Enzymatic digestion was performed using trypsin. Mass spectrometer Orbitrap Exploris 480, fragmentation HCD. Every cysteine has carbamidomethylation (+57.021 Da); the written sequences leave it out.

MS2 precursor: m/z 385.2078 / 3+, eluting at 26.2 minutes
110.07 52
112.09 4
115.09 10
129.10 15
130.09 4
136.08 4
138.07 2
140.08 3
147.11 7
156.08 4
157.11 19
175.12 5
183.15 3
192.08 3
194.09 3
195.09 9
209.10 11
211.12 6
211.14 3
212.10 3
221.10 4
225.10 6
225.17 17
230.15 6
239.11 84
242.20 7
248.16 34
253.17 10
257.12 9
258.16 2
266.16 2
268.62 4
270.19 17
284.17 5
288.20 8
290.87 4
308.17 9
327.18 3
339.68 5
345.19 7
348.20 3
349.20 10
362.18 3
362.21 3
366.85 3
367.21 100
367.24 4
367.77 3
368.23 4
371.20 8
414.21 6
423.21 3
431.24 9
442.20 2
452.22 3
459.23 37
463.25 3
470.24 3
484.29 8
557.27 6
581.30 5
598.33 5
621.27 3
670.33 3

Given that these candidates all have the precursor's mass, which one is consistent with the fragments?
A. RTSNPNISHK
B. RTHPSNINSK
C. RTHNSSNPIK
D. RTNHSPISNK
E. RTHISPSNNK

Answer: A (RTSNPNISHK).

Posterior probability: 99%
Peak annotations: H immonium = 110.07, R-NH3 immonium = 112.09, y1-H2O = 129.10, y1-NH3 = 130.09, y1 = 147.11, b2 = 258.16, y2-H2O = 266.16, y2 = 284.17, b3-H2O = 327.18, y6-NH3++ = 339.68, b3 = 345.19, y6++ = 348.20, y3 = 371.20, a4 = 431.24, b4-NH3 = 442.20, internal NISH = 452.22, b4 = 459.23, y4 = 484.29, y5-NH3 = 581.30, y5 = 598.33, b6 = 670.33